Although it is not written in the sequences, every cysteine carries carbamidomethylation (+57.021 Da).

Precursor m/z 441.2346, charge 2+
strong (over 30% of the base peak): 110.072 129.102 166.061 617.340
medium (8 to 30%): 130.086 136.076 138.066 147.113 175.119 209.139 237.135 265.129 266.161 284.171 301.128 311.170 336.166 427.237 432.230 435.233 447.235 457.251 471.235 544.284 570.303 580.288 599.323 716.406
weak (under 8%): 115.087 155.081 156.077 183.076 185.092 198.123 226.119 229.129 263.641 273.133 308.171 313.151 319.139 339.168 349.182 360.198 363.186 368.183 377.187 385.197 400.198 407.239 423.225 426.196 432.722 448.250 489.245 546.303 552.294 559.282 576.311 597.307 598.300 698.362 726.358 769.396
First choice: [Formyl]-HVAVYHK, probability 90%
Mods: formylation on the N-terminus
Chemical formula: C41H60N12O10
Theoretical neutral mass: 880.4555 Da
Bond coverage: 6 of 6
Protein match: Carnitine O-palmitoyltransferase 1, muscle isoform (Cpt1b, Q924X2)
Protein positions: 334-340
Species: Mus musculus
Peak labels:
mz,ion
166.061,b1
110.072,H immonium
617.340,y5
129.102,y1-H2O
336.166,b3
265.129,b2
435.233,b4
147.113,y1
284.171,y2
237.135,a2
130.086,y1-NH3
266.161,y2-H2O
432.230,precursor-H2O(2+)
716.406,y6
301.128,int(YH)
447.235,y3
138.066,a1
570.303,a5
136.076,Y immonium
580.288,b5-H2O
471.235,int(AVYH)
546.303,y4
368.183,b6(2+)
598.300,b5
400.198,int(VYH)
432.722,precursor-NH3(2+)
273.133,int(YH-CO)
407.239,a4
308.171,a3

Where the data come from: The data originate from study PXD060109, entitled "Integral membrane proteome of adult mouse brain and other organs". Taxonomy: Mus musculus. Sample details: genotype: wild type; material: heart; extract: integral membrane fraction (carbonate-extracted); time: adult. Proteolytic enzyme: trypsin.